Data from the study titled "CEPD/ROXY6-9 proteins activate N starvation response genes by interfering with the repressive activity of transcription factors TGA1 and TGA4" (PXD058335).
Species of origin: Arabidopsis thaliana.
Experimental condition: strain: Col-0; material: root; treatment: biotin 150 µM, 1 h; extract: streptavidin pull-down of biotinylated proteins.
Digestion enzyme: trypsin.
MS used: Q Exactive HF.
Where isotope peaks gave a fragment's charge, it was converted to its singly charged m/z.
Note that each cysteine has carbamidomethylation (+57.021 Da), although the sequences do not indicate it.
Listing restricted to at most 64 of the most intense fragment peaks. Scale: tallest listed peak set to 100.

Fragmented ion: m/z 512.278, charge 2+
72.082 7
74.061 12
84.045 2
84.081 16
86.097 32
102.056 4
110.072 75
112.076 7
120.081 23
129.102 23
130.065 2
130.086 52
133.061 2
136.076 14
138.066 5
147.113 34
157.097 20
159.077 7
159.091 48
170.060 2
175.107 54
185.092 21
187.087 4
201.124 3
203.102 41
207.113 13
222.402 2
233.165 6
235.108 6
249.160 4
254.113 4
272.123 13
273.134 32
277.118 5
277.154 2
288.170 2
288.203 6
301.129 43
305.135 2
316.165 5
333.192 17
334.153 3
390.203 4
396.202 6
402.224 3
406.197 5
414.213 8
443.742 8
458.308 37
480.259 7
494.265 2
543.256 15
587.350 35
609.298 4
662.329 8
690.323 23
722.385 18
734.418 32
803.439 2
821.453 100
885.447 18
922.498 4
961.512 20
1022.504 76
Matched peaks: 74.061: a1, 84.045: imm E-H2O, 86.097: imm L/I, 102.056: imm E, 120.081: imm F, 175.107: a2, 185.092: b2-H2O, 203.102: b2, 272.123: b3-H2O, 288.203: y2, 402.224: y7-H2O²⁺, 458.308: y4, 587.350: y5, 734.418: y6, 803.439: y7-H2O, 821.453: y7, 922.498: y8
Putative IDs: {"TTSFEGIIR": "99%"}
Formula: C45H74N12O15
Matched intensity: 38%
Cleavages seen: 6 of 8
Protein match: At5g10830 (At5g10830, Q9LEV6)
Protein's organism: Arabidopsis thaliana
Neutral mass: 1022.541 Da
Stretches of unproven order: G6-I7, I8-R9